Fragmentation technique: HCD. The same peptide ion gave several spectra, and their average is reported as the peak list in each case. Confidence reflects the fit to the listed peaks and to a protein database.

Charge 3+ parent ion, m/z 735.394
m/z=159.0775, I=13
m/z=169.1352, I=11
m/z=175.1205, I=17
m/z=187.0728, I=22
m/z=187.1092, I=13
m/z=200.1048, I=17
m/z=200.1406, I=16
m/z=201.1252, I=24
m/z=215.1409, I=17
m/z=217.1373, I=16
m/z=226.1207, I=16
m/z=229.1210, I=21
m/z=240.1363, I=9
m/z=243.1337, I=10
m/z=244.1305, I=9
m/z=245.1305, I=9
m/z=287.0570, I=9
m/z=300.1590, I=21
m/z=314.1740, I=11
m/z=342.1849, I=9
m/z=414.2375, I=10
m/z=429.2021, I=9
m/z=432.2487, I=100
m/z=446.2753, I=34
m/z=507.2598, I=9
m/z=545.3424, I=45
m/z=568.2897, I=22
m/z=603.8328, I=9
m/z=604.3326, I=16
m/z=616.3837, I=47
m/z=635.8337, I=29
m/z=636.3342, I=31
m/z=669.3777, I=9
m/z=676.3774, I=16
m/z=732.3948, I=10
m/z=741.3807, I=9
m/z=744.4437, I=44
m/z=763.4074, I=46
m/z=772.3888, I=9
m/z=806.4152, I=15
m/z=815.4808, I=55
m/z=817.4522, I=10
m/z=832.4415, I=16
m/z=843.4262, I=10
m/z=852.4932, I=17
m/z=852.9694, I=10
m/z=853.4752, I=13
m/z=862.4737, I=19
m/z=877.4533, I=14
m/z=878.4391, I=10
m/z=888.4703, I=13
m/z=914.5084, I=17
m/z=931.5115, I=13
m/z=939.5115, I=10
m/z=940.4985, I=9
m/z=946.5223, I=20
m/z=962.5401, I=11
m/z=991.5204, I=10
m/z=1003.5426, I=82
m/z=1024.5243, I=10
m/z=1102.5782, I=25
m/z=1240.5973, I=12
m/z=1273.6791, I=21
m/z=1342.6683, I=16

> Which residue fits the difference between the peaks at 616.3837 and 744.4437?
Measured gap 128.0600 versus residue mass 128.0586: a match to glutamine (Q).

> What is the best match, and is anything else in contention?
AQKPMLYVGGGVGMAQAVSALR
Estimated confidence: 99%

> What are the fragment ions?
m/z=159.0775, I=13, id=?
m/z=169.1352, I=11, id=?
m/z=175.1205, I=17, id=y1
m/z=187.0728, I=22, id=?
m/z=187.1092, I=13, id=?
m/z=200.1048, I=17, id=b2
m/z=200.1406, I=16, id=?
m/z=201.1252, I=24, id=?
m/z=215.1409, I=17, id=?
m/z=217.1373, I=16, id=?
m/z=226.1207, I=16, id=?
m/z=229.1210, I=21, id=?
m/z=240.1363, I=9, id=?
m/z=243.1337, I=10, id=?
m/z=244.1305, I=9, id=?
m/z=245.1305, I=9, id=?
m/z=287.0570, I=9, id=?
m/z=300.1590, I=21, id=?
m/z=314.1740, I=11, id=?
m/z=342.1849, I=9, id=int. PML
m/z=414.2375, I=10, id=?
m/z=429.2021, I=9, id=?
m/z=432.2487, I=100, id=?
m/z=446.2753, I=34, id=y4
m/z=507.2598, I=9, id=int. MLYV
m/z=545.3424, I=45, id=y5
m/z=568.2897, I=22, id=?
m/z=603.8328, I=9, id=?
m/z=604.3326, I=16, id=?
m/z=616.3837, I=47, id=y6
m/z=635.8337, I=29, id=?
m/z=636.3342, I=31, id=?
m/z=669.3777, I=9, id=b6
m/z=676.3774, I=16, id=?
m/z=732.3948, I=10, id=?
m/z=741.3807, I=9, id=?
m/z=744.4437, I=44, id=y7
m/z=763.4074, I=46, id=?
m/z=772.3888, I=9, id=?
m/z=806.4152, I=15, id=?
m/z=815.4808, I=55, id=y8
m/z=817.4522, I=10, id=?
m/z=832.4415, I=16, id=b7
m/z=843.4262, I=10, id=?
m/z=852.4932, I=17, id=?
m/z=852.9694, I=10, id=?
m/z=853.4752, I=13, id=?
m/z=862.4737, I=19, id=?
m/z=877.4533, I=14, id=?
m/z=878.4391, I=10, id=?
m/z=888.4703, I=13, id=?
m/z=914.5084, I=17, id=?
m/z=931.5115, I=13, id=b8
m/z=939.5115, I=10, id=?
m/z=940.4985, I=9, id=?
m/z=946.5223, I=20, id=y9
m/z=962.5401, I=11, id=?
m/z=991.5204, I=10, id=?
m/z=1003.5426, I=82, id=y10
m/z=1024.5243, I=10, id=?
m/z=1102.5782, I=25, id=b11
m/z=1240.5973, I=12, id=?
m/z=1273.6791, I=21, id=y14
m/z=1342.6683, I=16, id=?

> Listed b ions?
b2, b6, b7, b8 and b11.

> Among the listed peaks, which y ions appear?
y1, y4, y5, y6, y7, y8, y9, y10 and y14.

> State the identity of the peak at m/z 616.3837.
m/z: 616.3837 | Ion: y6 | Description: the last 6 residues (AVSALR), charge 1+